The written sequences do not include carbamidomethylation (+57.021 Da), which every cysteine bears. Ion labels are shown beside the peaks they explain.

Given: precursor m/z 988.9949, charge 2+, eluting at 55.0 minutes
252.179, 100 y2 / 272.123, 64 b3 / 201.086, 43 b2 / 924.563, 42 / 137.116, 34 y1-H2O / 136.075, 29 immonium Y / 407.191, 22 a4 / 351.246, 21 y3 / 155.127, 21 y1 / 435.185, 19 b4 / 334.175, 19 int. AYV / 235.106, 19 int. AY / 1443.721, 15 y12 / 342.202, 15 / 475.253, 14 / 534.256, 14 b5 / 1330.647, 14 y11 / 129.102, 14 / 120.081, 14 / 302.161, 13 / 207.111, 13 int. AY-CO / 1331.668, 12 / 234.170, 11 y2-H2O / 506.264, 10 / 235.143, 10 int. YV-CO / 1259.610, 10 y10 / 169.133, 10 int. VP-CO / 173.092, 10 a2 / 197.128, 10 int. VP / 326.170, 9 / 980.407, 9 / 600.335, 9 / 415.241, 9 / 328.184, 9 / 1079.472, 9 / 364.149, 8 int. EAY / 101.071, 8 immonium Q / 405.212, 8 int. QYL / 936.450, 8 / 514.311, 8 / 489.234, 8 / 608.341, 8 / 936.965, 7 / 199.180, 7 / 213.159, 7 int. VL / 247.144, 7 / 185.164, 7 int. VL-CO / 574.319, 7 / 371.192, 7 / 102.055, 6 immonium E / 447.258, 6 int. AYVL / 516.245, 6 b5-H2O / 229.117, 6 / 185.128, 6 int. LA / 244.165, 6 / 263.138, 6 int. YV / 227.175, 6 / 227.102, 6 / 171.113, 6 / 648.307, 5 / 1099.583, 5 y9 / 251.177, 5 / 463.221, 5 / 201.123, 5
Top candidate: AEAYVLACTDQQYLVPK[Label:13C(6)15N(2)]
Certainty: 99%
Mods: a heavy SILAC label on K17; Calculated mass: 1975.9805 Da; Explained intensity: 66%; Backbone bonds with an ion: 10 of 16; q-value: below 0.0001; Protein: DNA-directed RNA polymerase I subunit RPA1 (POLR1A, O95602); Residues: 606-622; Order not fixed by the main ion series: A1-E2, T9-L14

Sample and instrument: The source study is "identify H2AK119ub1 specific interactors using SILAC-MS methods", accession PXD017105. Organism: Homo sapiens. Experimental condition: strain: HEK293T; material: nuclear extract pull-down; extract: mononucleosome pull-down, in-gel digest; bait: H2AK119ub1 mononucleosome and unmodified H2A mononucleosome mixed. Proteins were cut into peptides with trypsin. The mass spectrometer used was Q Exactive, with HCD as the fragmentation method.